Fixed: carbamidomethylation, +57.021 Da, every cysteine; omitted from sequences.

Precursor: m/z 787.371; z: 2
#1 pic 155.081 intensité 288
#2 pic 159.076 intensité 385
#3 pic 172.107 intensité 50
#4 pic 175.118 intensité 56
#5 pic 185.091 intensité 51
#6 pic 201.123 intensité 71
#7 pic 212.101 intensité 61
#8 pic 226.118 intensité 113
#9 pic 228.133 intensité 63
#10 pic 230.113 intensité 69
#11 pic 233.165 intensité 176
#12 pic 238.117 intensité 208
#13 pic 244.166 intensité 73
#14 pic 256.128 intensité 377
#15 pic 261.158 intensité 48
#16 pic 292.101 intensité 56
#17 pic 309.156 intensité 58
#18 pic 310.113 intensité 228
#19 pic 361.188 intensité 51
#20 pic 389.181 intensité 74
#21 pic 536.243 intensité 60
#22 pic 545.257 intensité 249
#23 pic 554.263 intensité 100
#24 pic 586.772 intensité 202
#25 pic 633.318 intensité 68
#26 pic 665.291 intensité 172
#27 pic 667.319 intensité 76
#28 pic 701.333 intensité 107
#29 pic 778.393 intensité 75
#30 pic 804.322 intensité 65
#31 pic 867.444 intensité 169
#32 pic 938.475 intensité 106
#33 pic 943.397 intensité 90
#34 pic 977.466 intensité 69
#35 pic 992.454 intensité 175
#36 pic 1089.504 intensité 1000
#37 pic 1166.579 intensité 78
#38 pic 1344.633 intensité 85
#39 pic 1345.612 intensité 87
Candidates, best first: {"SAAPGTPGAYFEMFK": "strong"}
Explained intensity: 67%
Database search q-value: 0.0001
Order not fixed by the main ion series: S1-A2, P4-T6, G8-Y10, E12-K15
Peak annotations:
y4: 554.263
y5: 701.333
y8: 992.454
y9: 1089.504
y9++: 545.257
y12: 1344.633
b2: 159.076
b3: 230.113
y10-H2O++: 586.772
b3-H2O: 212.101
b4-H2O: 309.156
int(PG): 155.081
int(APG): 226.118
int(PGT-H2O): 238.117
int(PGT): 256.128
int(PGAY): 389.181
int(PGAYFE): 665.291

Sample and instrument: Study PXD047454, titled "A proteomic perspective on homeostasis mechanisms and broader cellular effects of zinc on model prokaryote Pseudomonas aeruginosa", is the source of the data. Source organism: Pseudomonas aeruginosa PAO1. Sample conditions: material: cells; medium: M9 minimal medium; time: 16 h (mid-log phase). Cleavage enzyme: trypsin. MS used: Q Exactive.